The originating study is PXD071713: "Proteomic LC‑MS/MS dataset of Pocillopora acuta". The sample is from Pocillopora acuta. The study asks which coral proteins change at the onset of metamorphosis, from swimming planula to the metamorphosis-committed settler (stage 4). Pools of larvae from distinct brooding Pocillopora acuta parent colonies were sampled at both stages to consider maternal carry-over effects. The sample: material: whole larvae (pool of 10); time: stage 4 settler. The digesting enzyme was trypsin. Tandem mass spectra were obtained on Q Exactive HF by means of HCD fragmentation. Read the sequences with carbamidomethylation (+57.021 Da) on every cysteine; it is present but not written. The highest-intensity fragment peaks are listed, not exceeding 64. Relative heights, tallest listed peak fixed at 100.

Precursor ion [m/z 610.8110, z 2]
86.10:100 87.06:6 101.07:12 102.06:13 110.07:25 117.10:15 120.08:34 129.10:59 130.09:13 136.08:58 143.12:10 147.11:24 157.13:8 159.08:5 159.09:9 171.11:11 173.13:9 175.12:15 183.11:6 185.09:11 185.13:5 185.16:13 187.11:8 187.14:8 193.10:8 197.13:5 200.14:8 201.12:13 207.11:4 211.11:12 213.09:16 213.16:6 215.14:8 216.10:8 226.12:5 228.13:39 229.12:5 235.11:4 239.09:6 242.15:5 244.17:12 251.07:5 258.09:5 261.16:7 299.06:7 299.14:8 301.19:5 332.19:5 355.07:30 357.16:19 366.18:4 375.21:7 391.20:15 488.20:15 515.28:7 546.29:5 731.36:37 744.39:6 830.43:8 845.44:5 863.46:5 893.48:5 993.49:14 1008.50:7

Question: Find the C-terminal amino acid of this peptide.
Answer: It is lysine (K).

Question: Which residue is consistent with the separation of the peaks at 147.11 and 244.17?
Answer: It works out to 97.06, which fits proline (P) (residue mass 97.05).

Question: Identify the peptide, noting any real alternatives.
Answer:
* VQYVPCVMPK | 99%

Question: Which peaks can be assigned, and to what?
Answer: 147.11 [y1] | 244.17 [y2] | 375.21 [y3] | 731.36 [y6] | 366.18 [y6^2+] | 830.43 [y7] | 993.49 [y8] | 228.13 [b2] | 391.20 [b3] | 129.10 [y1-H2O] | 130.09 [y1-NH3] | 211.11 [b2-NH3] | 200.14 [a2] | 357.16 [int. VPC] | 488.20 [int. PCVM] | 101.07 [imm. Q] | 136.08 [imm. Y]